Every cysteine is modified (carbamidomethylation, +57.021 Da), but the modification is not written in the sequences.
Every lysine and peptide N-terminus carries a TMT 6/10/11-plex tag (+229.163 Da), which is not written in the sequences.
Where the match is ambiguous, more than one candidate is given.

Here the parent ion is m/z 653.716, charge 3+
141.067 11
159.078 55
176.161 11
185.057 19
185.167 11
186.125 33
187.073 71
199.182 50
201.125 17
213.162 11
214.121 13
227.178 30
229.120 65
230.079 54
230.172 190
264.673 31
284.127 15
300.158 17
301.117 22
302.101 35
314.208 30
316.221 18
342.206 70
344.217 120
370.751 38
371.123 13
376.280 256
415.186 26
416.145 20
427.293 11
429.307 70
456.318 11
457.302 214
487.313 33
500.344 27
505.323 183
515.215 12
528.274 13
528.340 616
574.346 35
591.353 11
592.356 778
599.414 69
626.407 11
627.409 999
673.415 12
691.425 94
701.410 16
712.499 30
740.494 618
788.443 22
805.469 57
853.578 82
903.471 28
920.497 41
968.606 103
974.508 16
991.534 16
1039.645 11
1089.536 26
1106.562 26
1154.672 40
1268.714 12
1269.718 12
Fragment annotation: 376.280 is y1 +K; 505.323 is y2 +E; 592.356 is y3 +S; 691.425 is y4 +V; 805.469 is y5 +N; 920.497 is y6 +D; 991.534 is y7 +A; 1106.562 is y8 +D; 344.217 is b1 +N; 457.302 is b2 +I; 528.340 is b3 +A; 627.409 is b4 +V; 740.494 is b5 +L; 853.578 is b6 +I; 968.606 is b7 +D; 1039.645 is b8 +A; 1154.672 is b9 +D; 1268.714 is b10 +N; 487.313 is y2-H2O; 574.346 is y3-H2O; 673.415 is y4-H2O; 788.443 is y5-NH3; 903.471 is y6-NH3; 974.508 is y7-NH3; 1089.536 is y8-NH3; 316.221 is a1; 429.307 is a2; 500.344 is a3; 599.414 is a4; 712.499 is a5; 159.078 is internal DA-CO; 185.167 is internal VL-CO; 186.125 is internal NV-CO; 187.073 is internal DA; 199.182 is internal LI-CO; 201.125 is internal ID-CO; 213.162 is internal VL; 214.121 is internal NV; 227.178 is internal LI; 229.120 is internal ID; 230.079 is internal DN; 300.158 is internal IDA; 301.117 is internal ADN; 302.101 is internal DAD; 342.206 is internal LID; 415.186 is internal IDAD; 416.145 is internal DADN; 230.172 is intact tag; 1269.718 is b10 iso1
ID: NIAVLIDADNVSEK
Conf.: 99%
Calculated mass: 1958.1090 Da; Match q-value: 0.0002; Precursor neutral mass: 1958.126 Da; Order not shown by the fragments: none

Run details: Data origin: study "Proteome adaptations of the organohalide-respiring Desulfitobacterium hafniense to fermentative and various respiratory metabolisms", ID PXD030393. Biological source: Desulfitobacterium hafniense DCB-2. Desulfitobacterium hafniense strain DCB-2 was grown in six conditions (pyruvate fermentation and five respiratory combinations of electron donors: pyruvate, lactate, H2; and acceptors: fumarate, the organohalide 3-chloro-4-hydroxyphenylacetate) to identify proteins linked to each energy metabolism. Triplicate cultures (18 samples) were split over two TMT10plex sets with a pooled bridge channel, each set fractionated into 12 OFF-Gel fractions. Recorded for this sample: strain: DCB-2; material: cells; extract: OFF-Gel peptide fraction; fraction: 01. The digest was prepared with trypsin. How were the spectra acquired? On Orbitrap Fusion Lumos, using HCD.